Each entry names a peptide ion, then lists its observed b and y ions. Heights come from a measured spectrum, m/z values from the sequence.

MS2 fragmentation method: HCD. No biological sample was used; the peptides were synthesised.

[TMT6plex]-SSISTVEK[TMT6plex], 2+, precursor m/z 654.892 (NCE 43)
317.202	44 "b1"
376.276	72 "y1"
404.234	100 "b2"
505.318	49 "y2"
517.318	45 "b3"
604.350	44 "b4"
705.398	51 "b5"
792.466	43 "y5"
804.466	22 "b6"
905.551	13 "y6"
933.509	18 "b7"
992.583	12 "y7"

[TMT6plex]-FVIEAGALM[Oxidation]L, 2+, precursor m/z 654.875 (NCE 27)
132.102	1 "y1"
279.137	82 "y2"
377.239	2 "b1"
392.221	19 "y3"
463.258	2 "y4"
476.307	5 "b2"
520.280	2 "y5"
589.391	5 "b3"
591.317	1 "y6"
718.434	12 "b4"
789.471	15 "b5"
846.492	25 "b6"
917.529	100 "b7"
1030.613	61 "b8"
1177.649	2 "b9"

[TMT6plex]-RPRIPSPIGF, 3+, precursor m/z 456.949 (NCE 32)
166.086	98 "y1"
193.639	2 "b1(2+)"
223.108	76 "y2"
320.216	6 "b3(2+)"
376.758	5 "b4(2+)"
386.271	8 "b1"
425.285	2 "b5(2+)"
433.245	5 "y4"
468.801	62 "b6(2+)"
517.327	35 "b7(2+)"
573.869	79 "b8(2+)"
602.380	100 "b9(2+)"

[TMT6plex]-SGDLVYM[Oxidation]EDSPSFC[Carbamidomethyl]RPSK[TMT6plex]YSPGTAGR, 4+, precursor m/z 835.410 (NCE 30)
175.119	4 "y1"
317.202	1 "b1"
489.251	16 "b3"
558.299	3 "y6"
602.335	18 "b4"
645.331	2 "y7"
666.346	16 "y16(3+)"
675.372	7 "y11(2+)"
695.356	100 "y17(3+)"
701.403	48 "b5"
733.699	8 "y18(3+)"
753.423	1 "y12(2+)"
776.713	5 "y19(3+)"
808.395	8 "y8"
825.725	6 "y20(3+)"
833.438	2 "y13(2+)"
844.415	1 "b18(3+)"
864.466	19 "b6"
880.079	12 "y21(3+)"
898.770	2 "b19(3+)"
906.972	2 "y14(2+)"
927.780	2 "b20(3+)"
950.488	5 "y15(2+)"
950.797	7 "y23(3+)"
995.448	2 "b15(2+)"
999.015	38 "y16(2+)"
1011.502	4 "b7"
1042.531	23 "y17(2+)"
1055.507	6 "b25(3+)"
1100.044	16 "y18(2+)"
1140.544	3 "b8"
1164.566	16 "y19(2+)"
1238.083	5 "y20(2+)"
1255.571	19 "b9"
1319.615	3 "y21(2+)"
1342.603	3 "b10"

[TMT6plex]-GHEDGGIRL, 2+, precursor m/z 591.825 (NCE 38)
287.192	9 "b1"
288.203	2 "y2"
334.664	2 "b4(2+)"
363.174	4 "b5(2+)"
391.685	24 "b6(2+)"
424.251	15 "b2"
448.227	4 "b7(2+)"
448.733	4 "y8(2+)"
458.309	2 "y4"
515.330	100 "y5"
526.278	20 "b8(2+)"
553.293	24 "b3"
630.357	20 "y6"
668.320	83 "b4"
725.342	4 "b5"
759.400	7 "y7"
782.363	13 "b6"
895.447	9 "b7"
896.458	7 "y8"

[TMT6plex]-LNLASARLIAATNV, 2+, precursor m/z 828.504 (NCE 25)
232.129	12 "y2"
333.177	15 "y3"
343.254	67 "b1"
457.297	20 "b2"
570.381	27 "b3"
591.382	43 "b9(2+)"
626.901	27 "b10(2+)"
641.418	25 "b4"
662.419	55 "b11(2+)"
712.943	80 "b12(2+)"
769.964	100 "b13(2+)"
928.557	10 "y9"
1015.589	20 "y10"
1086.627	18 "y11"
1181.757	15 "b9"
1252.794	12 "b10"
1313.754	32 "y13"

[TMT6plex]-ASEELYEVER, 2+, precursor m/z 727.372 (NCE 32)
175.119	100 "y1"
301.207	33 "b1"
304.162	8 "y2"
388.239	12 "b2"
403.230	45 "y3"
517.282	22 "b3"
532.273	7 "y4"
646.325	63 "b4"
695.336	11 "y5"
759.409	91 "b5"
808.420	29 "y6"
922.472	47 "b6"
937.463	24 "y7"
1051.515	85 "b7"
1066.505	11 "y8"
1150.583	24 "b8"
1153.537	45 "y9"
1279.625	39 "b9"